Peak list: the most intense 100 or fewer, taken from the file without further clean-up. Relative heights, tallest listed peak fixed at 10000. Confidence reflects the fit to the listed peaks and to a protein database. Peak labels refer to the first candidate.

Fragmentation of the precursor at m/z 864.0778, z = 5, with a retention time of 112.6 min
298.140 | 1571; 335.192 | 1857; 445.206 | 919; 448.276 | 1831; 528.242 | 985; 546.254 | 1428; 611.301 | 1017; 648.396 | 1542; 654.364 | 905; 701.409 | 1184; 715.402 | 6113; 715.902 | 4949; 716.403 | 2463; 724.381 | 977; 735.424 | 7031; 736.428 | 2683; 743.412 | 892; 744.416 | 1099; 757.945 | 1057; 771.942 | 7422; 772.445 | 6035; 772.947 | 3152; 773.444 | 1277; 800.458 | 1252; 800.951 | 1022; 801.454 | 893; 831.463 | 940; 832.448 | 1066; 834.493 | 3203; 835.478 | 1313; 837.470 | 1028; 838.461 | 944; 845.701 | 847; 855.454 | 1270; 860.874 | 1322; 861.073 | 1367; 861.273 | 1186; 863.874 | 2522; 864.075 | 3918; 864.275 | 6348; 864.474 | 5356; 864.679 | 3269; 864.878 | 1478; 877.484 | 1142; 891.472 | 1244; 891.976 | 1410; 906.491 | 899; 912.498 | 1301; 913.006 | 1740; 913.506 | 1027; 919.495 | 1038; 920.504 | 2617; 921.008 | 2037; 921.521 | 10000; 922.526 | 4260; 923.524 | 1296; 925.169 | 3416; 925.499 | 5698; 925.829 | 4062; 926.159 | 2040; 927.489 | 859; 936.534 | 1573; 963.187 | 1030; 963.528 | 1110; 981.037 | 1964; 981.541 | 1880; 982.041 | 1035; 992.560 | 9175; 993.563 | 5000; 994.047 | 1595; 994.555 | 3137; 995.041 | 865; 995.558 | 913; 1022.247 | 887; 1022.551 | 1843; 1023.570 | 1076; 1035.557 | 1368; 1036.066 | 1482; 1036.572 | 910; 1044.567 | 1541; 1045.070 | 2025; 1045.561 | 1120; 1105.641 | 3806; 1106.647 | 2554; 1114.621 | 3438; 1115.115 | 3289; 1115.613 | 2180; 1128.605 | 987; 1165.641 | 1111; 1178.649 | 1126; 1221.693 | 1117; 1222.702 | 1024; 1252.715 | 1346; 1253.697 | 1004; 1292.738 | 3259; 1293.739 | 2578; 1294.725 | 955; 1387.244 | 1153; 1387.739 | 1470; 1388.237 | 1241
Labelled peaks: 335.192 = y3+ +TSK | 448.276 = y4+ +L | 648.396 = y6+ +TV | 735.424 = y7+ +S | 834.493 = y8+ +V | 921.521 = y9+ +S | 992.560 = y10+ +A | 1105.641 = y11+ +L | 1252.715 = y12+ +F | 877.484 = y16++ | 913.006 = y17++ +A | 1165.641 = y22++ | 963.187 = y27+++ | 611.301 = b5+ | 724.381 = b6+ +L | 837.470 = b7+ +L | 936.534 = b8+ +V | 1221.693 = b11+ +TLA | 1292.738 = b12+ +A | 715.402 = b13++ +H | 771.942 = b14++ +L | 920.504 = b17++ +PAE | 994.047 = b18++ +F | 1044.567 = b19++ +T | 1128.605 = b21++ +PA | 831.463 = b23+++ +VH | 1022.551 = y19-NH3++ | 1035.557 = b19-H2O++ | 864.075 = prec^5 | 298.140 = internal PAE | 445.206 = internal PAEF | 546.254 = internal PAEFT | 715.902 = b13++ isotope | 716.403 = b13++ 2nd isotope | 736.428 = y7+ isotope | 772.445 = b14++ isotope | 772.947 = b14++ 2nd isotope | 773.444 = b14++ 3rd isotope | 864.275 = prec^5 isotope | 864.474 = prec^5 2nd isotope | 864.679 = prec^5 3rd isotope | 913.506 = y17++ isotope | 921.008 = b17++ isotope | 922.526 = y9+ isotope | 923.524 = y9+ 2nd isotope | 963.528 = y27+++ isotope | 993.563 = y10+ isotope | 994.555 = b18++ isotope | 1036.066 = b19-H2O++ isotope | 1036.572 = b19-H2O++ 2nd isotope | 1045.070 = b19++ isotope | 1106.647 = y11+ isotope | 1222.702 = b11+ isotope | 1293.739 = b12+ isotope
Assignment: LLSHC(+57.02)LLVTLAAHLPAEFTPAVHASLDK(+58.01)FLASVSTVLTSK
How sure: likely

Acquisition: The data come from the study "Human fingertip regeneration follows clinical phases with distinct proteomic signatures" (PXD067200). Species of origin: Homo sapiens. Digestion enzyme: trypsin. Acquired on Q Exactive HF.